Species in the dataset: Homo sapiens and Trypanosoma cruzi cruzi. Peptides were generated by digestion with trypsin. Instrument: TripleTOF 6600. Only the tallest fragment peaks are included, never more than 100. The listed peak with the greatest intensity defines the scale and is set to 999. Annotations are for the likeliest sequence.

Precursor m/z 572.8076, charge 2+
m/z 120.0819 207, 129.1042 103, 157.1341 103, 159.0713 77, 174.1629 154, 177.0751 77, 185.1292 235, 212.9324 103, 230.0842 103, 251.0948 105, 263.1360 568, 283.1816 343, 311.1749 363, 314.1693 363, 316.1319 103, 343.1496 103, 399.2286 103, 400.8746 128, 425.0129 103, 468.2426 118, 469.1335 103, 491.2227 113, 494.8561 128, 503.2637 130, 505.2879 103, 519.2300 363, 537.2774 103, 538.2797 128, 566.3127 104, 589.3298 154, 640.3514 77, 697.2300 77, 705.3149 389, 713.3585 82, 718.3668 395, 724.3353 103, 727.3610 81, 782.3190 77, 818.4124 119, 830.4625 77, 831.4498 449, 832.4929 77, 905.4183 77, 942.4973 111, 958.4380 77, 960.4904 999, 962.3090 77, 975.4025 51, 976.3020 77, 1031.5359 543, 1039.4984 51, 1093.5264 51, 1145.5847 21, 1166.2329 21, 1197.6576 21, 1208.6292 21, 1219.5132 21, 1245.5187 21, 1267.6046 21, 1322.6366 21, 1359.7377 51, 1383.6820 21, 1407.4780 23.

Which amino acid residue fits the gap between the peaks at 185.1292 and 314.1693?
The gap equals 129.0401 and corresponds to glutamate (E), which has a residue mass of 129.0426.

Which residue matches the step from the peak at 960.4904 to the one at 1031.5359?
The match is alanine (A): gap 71.0455, residue mass 71.0371.

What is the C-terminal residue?
K = lysine.

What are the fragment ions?
589.3298 [y5], 718.3668 [y6], 831.4498 [y7], 960.4904 [y8], 1031.5359 [y9], 185.1292 [b2], 314.1693 [b3], 129.1042 [y1-18], 538.2797 [b5-18], 157.1341 [a2]

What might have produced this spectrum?
- LAELEEELAK	99%

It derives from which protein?
Uncharacterized protein (ECC02_005588, A0A7J6Y4L7, Trypanosoma cruzi), residues 427 to 436; it is shared, with other genes numbering 2.

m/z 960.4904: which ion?
m/z: 960.4904 | Ion: y8 | Description: the last 8 residues (ELEEELAK), charge 1+

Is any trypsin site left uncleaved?
Count: 0.

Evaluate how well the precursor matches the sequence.
Error -1.5 ppm vs. calculated m/z 572.8084.